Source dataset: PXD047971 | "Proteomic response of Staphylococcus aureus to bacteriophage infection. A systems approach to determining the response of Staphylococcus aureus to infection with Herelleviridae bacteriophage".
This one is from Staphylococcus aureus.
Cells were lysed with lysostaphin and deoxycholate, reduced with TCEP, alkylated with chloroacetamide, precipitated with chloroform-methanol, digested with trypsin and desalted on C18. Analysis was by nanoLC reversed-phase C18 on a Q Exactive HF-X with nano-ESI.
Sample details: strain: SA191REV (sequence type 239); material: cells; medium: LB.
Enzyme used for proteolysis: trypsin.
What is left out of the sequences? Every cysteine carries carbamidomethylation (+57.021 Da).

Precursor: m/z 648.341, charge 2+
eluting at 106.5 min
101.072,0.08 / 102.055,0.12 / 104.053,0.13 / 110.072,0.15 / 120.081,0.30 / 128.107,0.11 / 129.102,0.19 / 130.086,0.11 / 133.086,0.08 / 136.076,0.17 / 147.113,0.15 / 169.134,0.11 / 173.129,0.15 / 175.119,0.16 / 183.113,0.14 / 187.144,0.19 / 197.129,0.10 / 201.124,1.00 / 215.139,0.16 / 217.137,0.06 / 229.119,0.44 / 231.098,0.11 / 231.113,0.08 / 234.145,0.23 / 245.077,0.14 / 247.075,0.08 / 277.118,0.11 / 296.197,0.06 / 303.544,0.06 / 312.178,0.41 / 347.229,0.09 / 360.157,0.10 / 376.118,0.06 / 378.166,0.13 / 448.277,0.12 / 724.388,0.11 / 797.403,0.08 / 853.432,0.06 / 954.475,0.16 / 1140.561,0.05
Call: DLITEFETLSK 0.99
Calculated mass: 1294.6656 Da
Bonds covered: 8 of 10
Protein's organism: Staphylococcus aureus
Measured neutral mass: 1294.667 Da
Residues whose order the peaks leave open: D1-L2, F6-E7
Fragment annotation:
* 147.113 = y1
* 234.145 = y2
* 347.229 = y3
* 448.277 = y4
* 724.388 = y6
* 853.432 = y7
* 954.475 = y8
* 229.119 = b2
* 129.102 = y1-H2O
* 130.086 = y1-NH3
* 201.124 = a2
* 187.144 = internal-IT-CO
* 197.129 = internal-IT-H2O
* 215.139 = internal-IT
* 231.098 = internal-TE
* 277.118 = internal-EF
* 360.157 = internal-TEF-H2O
* 378.166 = internal-TEF
* 102.055 = imm E
* 120.081 = imm F